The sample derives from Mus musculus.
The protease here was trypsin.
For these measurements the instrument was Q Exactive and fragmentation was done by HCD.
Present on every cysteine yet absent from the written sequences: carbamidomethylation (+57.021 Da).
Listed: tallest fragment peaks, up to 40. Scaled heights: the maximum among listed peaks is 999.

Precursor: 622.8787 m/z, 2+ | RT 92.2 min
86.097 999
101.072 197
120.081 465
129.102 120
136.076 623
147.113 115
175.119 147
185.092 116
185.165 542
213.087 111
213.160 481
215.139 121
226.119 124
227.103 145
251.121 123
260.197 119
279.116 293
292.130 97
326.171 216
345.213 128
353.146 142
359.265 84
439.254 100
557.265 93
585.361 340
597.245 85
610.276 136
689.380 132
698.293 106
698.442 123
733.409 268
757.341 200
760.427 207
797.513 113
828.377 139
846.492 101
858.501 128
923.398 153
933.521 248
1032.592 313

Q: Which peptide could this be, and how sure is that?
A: LVVSLGTTDVLK
How sure: almost certain

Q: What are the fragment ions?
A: 86.10 = L/I immonium | 185.17 = a(2) | 213.16 = b(2) | 1032.59 = y(10) | 733.41 = y(7) | 933.52 = y(9) | 129.10 = y(1)-H2O | 260.20 = y(2) | 147.11 = y(1) | 846.49 = y(8) | 359.27 = y(3)

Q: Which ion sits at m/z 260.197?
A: m/z 260.197 is identified as y(2), representing the last 2 residues (LK), charge 1+.

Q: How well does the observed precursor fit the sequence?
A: Since the calculated m/z is 622.8767, the error works out to +3.3 ppm.

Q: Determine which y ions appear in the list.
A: y1, y2, y3, y7, y8, y9 and y10.